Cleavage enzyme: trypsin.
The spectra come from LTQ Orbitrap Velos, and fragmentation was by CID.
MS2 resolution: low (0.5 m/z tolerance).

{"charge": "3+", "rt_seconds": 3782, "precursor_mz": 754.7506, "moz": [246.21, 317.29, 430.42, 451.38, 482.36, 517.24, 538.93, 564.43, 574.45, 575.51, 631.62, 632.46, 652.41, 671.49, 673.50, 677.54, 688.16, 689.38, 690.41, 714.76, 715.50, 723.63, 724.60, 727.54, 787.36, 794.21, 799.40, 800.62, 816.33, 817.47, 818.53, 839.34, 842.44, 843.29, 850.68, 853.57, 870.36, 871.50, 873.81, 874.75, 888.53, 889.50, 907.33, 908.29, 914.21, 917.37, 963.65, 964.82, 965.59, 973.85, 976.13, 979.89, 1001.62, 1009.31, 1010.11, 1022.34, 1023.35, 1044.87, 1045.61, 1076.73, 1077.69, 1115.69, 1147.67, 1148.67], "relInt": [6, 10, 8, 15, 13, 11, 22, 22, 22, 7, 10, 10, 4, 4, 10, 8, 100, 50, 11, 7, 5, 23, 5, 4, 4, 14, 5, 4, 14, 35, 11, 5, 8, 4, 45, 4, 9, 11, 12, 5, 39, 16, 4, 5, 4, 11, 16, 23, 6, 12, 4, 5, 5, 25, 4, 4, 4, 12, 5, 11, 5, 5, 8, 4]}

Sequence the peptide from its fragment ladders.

The uncharged mass of the precursor at m/z 754.7506 (3+) is 2261.230 Da.

y ions, from the C-terminus, starting at water plus a proton (19.018):
y2 246.21: +227.19 = a gap that may be A + R, or L/I + N, or Q + V (this step gives no order)
y3 317.29: +71.08 = A
y4 430.42: +113.13 = L/I
y5 517.24: +86.82 = S
y6 632.46: +115.22 = D
y7 689.38: +56.92 = G
y8 817.47: +128.09 = Q
y9 888.53: +71.06 = A
y10 1001.62: +113.09 = L/I
y11 1115.69: +114.07 = N
Final y -> MH+: 1146.55 = an unresolved gap

Take a proton (1.007) as the start and read the b series from the N-terminus:
b ion 652.41: +651.40 = an unresolved gap
b ion 850.68: +198.27 = a gap that may be P + T, or V + V (this step gives no order)
b ion 963.65: +112.97 = L/I
b ion 1076.73: +113.08 = L/I
b ion 1147.67: +70.94 = A

Result: [gap 651.40][gap 198.27]LLANLAQGDSLA[gap 227.19], incomplete where a mass is shown. Mass does not tell L from I, so L stands for either.

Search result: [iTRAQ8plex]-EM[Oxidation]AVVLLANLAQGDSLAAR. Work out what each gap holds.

Gap 651.40 -> [iTRAQ8plex]-EM[Oxidation]A (651.320)
Gap 198.27 -> VV (198.137)
Gap 227.19 -> AR (227.138)
The peptide's calculated mass is 2261.236 Da.

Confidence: high
Interpreted peaks: 246.21 = y2 | 317.29 = y3 | 430.42 = y4 | 482.36 = b6²⁺ | 517.24 = y5 | 538.93 = b7²⁺ | 574.45 = b8²⁺ | 631.62 = b9²⁺ | 632.46 = y6 | 652.41 = b3 | 671.49 = y7-H2O | 688.16 = b10²⁺ | 689.38 = y7 | 690.41 = y7 iso1 | 723.63 = b11²⁺ | 799.40 = y8-H2O | 816.33 = b13²⁺ | 817.47 = y8 | 818.53 = y8 iso1 | 850.68 = b5 | 871.50 = y9-NH3 | 873.81 = b14²⁺ | 888.53 = y9 | 889.50 = y9 iso1 | 917.37 = b15²⁺ | 963.65 = b6 | 964.82 = b16-H2O²⁺ | 973.85 = b16²⁺ | 1001.62 = y10 | 1009.31 = b17²⁺ | 1044.87 = b18²⁺ | 1076.73 = b7 | 1077.69 = b7 iso1 | 1115.69 = y11 | 1147.67 = b8 | 1148.67 = b8 iso1